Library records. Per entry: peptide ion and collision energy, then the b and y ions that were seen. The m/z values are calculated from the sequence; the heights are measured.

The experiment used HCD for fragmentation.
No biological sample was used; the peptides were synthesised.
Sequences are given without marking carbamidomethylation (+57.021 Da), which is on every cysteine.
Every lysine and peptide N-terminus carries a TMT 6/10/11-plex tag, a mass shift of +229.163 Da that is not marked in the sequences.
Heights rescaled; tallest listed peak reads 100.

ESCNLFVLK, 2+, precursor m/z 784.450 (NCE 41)
359.213 50 b1+
376.276 62 y1+
446.245 25 b2+
489.360 44 y2+
588.428 23 y3+
606.275 31 b3+
720.318 100 b4+
735.497 17 y4+
833.402 66 b5+
848.581 4 y5+
962.624 2 y6+
980.471 43 b6+
1079.539 12 b7+
1192.623 3 b8+
1209.686 2 y8+

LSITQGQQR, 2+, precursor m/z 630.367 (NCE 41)
175.119 100 y1+
303.178 12 y2+
343.254 44 b1+
430.286 70 b2+
431.236 4 y3+
488.258 17 y4+
543.370 52 b3+
616.316 13 y5+
644.418 40 b4+
717.364 22 y6+
772.477 25 b5+
829.498 24 b6+
830.448 17 y7+
917.480 57 y8+
957.557 13 b7+

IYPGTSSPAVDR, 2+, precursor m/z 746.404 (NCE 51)
175.119 100 y1+
290.146 8 y2+
343.254 71 b1+
389.214 4 y3+
460.251 3 y4+
506.318 49 b2+
557.304 13 y5+
644.336 3 y6+
660.392 13 b4+
731.368 4 y7+
761.440 3 b5+
848.472 2 b6+
889.437 3 y9+
935.504 2 b7+
986.490 3 y10+

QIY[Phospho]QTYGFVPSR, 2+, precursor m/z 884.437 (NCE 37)
175.119 85 y1+
358.229 87 b1+
359.204 100 y3+
458.272 27 y4+
471.313 40 b2+
605.341 12 y5+
662.362 24 y6+
714.343 14 b3+
825.425 18 y7+
842.401 17 b4+
926.473 18 y8+
943.449 13 b5+
1106.512 8 b6+
1163.534 20 b7+
1297.561 12 y10+
1310.602 15 b8+
1409.670 8 b9+
1410.645 19 y11+

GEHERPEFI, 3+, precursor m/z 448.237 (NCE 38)
132.102 17 y1+
277.150 8 b3++
279.170 4 y2+
287.192 6 b1+
341.672 4 b4++
416.234 31 b2+
419.722 21 b5++
468.248 10 b6++
532.770 100 b7++
553.293 8 b3+
606.304 4 b8++
661.367 3 y5+
682.336 7 b4+
790.409 6 y6+

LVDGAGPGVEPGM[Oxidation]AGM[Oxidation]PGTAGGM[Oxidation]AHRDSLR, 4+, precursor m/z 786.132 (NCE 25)
375.235 1 y3+
481.237 3 y14+++
557.350 2 b3+
614.371 1 b4+
621.947 1 y18+++
640.954 1 y19+++
673.305 85 y20+++
685.408 13 b5+
716.319 5 y21+++
721.352 9 y14++
742.430 25 b6+
794.870 1 y15++
800.700 8 y24+++
819.707 2 y25+++
823.380 7 y16++
858.899 7 y17++
896.504 21 b8+
932.417 3 y18++
960.927 5 y19++
995.572 11 b9+
1009.454 100 y20++
1073.975 15 y21++
1124.615 39 b10+
1152.020 2 y23++